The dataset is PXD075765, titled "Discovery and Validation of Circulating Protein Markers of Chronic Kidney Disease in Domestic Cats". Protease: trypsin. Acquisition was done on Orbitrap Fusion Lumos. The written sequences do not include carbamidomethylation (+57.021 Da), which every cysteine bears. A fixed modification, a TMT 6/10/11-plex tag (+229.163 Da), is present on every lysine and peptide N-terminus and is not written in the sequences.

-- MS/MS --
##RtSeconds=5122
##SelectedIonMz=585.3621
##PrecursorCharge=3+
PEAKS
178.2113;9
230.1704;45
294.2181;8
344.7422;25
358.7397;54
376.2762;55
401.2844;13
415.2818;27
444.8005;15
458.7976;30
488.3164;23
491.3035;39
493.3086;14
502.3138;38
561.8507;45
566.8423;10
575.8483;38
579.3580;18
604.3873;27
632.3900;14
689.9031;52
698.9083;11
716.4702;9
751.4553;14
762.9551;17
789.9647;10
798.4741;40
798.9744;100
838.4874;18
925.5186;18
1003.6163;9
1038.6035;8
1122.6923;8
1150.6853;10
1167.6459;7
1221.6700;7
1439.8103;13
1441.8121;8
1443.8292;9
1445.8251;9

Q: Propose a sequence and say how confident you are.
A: KELSSFIDK - almost certain, 99%

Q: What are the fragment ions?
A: 230.1704 is cleaved tag, 294.2181 is b1(2+), 358.7397 is b2(2+), 376.2762 is y1, 415.2818 is b3(2+), 458.7976 is b4(2+), 491.3035 is y2, 493.3086 is b5-18(2+), 502.3138 is b5(2+), 566.8423 is b6-18(2+), 575.8483 is b6(2+), 579.3580 is precursor-18(3+), 604.3873 is y3, 632.3900 is b7(2+), 689.9031 is b8(2+), 716.4702 is b2, 751.4553 is y4, 838.4874 is y5, 925.5186 is y6, 1003.6163 is b5, 1038.6035 is y7, 1122.6923 is a6, 1150.6853 is b6, 1167.6459 is y8

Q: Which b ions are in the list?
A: b1, b2, b3, b4, b5, b6, b7 and b8.

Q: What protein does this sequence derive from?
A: Vitamin D-binding protein (GC, A0ABI7XRM3), residues 394 to 402.

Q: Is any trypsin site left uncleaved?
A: Count: 1. Location: after K1.